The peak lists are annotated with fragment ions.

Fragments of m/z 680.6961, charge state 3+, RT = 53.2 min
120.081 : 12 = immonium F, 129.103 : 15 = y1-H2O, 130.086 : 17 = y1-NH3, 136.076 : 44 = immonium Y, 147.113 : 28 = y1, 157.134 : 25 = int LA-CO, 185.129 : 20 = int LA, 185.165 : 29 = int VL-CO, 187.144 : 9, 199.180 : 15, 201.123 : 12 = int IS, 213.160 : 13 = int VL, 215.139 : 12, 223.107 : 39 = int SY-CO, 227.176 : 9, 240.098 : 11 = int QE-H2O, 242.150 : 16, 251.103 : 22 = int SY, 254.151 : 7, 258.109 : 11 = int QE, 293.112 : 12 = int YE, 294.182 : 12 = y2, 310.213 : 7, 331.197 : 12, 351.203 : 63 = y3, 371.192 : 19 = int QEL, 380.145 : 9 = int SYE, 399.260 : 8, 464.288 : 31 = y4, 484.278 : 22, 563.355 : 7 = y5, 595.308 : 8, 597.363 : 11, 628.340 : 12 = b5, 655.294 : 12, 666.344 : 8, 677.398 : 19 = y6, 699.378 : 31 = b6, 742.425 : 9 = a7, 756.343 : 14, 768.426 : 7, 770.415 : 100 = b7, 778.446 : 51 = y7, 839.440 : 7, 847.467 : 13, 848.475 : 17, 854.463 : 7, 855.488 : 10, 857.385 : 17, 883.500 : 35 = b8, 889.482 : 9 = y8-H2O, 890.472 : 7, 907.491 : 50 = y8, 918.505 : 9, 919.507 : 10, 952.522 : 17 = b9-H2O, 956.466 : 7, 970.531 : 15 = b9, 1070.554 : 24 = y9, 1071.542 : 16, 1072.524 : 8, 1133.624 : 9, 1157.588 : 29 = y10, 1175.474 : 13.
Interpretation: TRQELAAISYETNVLGFK
Match probability: 0.99
PTMs: none | Calculated monoisotopic mass: 2039.0688 Da | Share of listed intensity explained: 72% | Bonds covered: 13 of 17

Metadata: Sample organism: Homo sapiens. Fragment ions were generated by HCD.